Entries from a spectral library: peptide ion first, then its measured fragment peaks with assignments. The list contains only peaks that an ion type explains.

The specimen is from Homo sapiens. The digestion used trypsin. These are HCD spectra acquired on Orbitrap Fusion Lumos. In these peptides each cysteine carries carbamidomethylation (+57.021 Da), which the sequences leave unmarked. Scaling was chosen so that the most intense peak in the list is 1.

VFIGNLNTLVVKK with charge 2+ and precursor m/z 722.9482
1) 129.102:0.104 y1-H2O
2) 130.086:0.055 y1-NH3
3) 147.113:0.118 y1
4) 219.149:0.374 a2
5) 228.134:0.057 internal-NL
6) 247.144:0.529 b2
7) 275.208:0.094 y2
8) 374.276:0.089 y3
9) 473.345:0.054 y4
10) 543.338:0.129 y10^2
11) 591.366:0.061 y11-NH3^2
12) 599.880:0.512 y11^2
13) 673.414:0.176 y12^2
14) 687.476:0.056 y6
15) 801.519:0.190 y7
16) 914.603:0.158 y8
17) 1028.645:0.180 y9
18) 1068.641:0.110 y10-NH3
19) 1085.667:1.000 y10
20) 1181.723:0.056 y11-NH3
21) 1198.751:0.608 y11
Estimated probability: 0.99